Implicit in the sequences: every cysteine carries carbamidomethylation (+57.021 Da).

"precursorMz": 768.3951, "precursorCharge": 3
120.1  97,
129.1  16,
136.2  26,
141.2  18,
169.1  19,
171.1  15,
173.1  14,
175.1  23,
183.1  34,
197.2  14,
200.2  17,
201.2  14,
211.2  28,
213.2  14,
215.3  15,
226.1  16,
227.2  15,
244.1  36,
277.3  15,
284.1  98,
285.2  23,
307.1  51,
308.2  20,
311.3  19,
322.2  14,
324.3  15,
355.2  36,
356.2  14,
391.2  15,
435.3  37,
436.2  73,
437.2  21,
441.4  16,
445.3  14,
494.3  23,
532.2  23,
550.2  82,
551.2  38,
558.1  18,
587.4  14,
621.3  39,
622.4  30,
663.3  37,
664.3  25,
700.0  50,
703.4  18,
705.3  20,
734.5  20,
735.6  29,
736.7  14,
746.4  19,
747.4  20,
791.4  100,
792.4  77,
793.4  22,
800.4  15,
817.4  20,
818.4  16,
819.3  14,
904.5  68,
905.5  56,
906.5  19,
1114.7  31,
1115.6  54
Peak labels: 120.1 -> imm. F | 175.1 -> y1 | 307.1 -> b2 | 311.3 -> y5++ | 322.2 -> y2 | 435.3 -> y3 | 436.2 -> b3 | 437.2 -> b3 isotope | 532.2 -> b4-H2O or y4-H2O | 550.2 -> b4 | 551.2 -> b4 isotope | 558.1 -> y10++ | 621.3 -> y5 | 663.3 -> b5 | 734.5 -> y6 | 746.4 -> b6-H2O | 791.4 -> y7 | 817.4 -> b7-H2O | 904.5 -> y8 | 1114.7 -> y10
Potential peptides: {"(fo)-MFENITAAPADPILGLADLFR": 0.80, "other": 0.20}
Neutral mass: 2302.163 Da

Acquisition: Conditions of this sample: organism: Salmonella enterica serovar Typhimurium; material: cells; medium: M9CA medium with glucose. The sample was digested using trypsin. The mass spectrometer was Orbitrap Fusion Lumos. Fragments were measured at unit resolution, so match them within 0.5 m/z.